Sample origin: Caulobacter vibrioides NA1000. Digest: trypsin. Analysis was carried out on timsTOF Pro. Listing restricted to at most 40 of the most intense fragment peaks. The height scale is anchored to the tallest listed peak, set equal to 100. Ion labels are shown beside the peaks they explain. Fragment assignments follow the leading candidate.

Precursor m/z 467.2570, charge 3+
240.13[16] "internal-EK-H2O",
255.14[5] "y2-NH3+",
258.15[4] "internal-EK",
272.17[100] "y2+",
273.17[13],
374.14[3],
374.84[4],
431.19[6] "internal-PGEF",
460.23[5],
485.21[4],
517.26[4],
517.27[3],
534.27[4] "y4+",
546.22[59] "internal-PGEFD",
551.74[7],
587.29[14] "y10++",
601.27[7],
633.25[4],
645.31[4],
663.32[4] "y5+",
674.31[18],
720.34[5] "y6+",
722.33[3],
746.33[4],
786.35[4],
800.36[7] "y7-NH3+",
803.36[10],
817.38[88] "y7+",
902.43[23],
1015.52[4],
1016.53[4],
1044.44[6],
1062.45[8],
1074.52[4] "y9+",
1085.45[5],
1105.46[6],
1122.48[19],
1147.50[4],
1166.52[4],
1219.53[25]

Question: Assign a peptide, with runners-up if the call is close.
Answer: LLVEKPGEFDPR (confidence 0.99)

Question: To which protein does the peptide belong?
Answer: Fructose-1,6-bisphosphate aldolase (CCNA_03360, A0A0H3CBD8), residues 291 to 302.

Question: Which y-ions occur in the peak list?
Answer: y2, y4, y5, y6, y7, y9 and y10.

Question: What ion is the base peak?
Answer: For m/z 272.17, the assignment is y2+: the last 2 residues (PR), charge 1+.

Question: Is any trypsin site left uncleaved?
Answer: None.